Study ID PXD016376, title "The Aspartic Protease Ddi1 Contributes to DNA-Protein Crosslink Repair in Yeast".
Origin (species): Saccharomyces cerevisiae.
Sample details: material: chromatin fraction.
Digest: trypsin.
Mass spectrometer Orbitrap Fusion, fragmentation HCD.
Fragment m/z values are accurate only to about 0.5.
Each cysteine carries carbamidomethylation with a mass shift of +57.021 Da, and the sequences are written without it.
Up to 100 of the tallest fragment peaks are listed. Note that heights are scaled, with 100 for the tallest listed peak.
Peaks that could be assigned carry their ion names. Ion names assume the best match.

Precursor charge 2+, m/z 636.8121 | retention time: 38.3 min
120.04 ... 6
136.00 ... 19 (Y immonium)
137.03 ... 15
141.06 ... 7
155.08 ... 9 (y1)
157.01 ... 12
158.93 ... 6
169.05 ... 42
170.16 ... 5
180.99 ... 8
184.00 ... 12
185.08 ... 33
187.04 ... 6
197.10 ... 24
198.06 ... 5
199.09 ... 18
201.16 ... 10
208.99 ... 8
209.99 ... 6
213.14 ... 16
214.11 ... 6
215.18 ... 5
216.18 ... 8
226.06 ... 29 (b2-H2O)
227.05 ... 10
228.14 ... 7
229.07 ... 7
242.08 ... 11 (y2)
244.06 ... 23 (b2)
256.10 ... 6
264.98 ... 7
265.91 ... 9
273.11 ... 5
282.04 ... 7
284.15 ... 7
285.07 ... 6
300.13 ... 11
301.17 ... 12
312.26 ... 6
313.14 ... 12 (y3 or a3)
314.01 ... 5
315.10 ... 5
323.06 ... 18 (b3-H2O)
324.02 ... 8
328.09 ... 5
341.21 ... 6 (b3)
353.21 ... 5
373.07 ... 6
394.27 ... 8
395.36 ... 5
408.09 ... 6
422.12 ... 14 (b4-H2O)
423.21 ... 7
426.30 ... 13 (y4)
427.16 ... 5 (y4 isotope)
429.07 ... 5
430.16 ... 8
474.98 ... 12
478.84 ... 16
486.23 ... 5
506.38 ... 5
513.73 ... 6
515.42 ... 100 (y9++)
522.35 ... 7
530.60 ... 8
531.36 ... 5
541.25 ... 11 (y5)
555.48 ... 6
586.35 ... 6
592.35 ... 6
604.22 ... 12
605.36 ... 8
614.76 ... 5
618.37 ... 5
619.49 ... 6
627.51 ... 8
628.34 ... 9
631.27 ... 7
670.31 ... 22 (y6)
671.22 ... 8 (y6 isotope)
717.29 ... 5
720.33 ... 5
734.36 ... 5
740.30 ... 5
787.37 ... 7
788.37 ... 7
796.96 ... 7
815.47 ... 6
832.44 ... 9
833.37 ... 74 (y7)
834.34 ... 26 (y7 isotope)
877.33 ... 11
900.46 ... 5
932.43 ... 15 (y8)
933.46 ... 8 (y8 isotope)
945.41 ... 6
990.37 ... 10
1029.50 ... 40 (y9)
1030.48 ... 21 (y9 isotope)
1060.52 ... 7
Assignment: ENPVYEDIASK[Label:13C(6)15N(2)]
How sure: almost certain, 99%
Lower-ranked matches: -
Elemental formula: C49[13C]6H85N11[15N]2O21
Monoisotopic mass: 1271.6125 Da
Taxon: Saccharomyces cerevisiae
Precursor neutral mass: 1271.610 Da
Order not shown by the fragments: E1-N2, I8-A9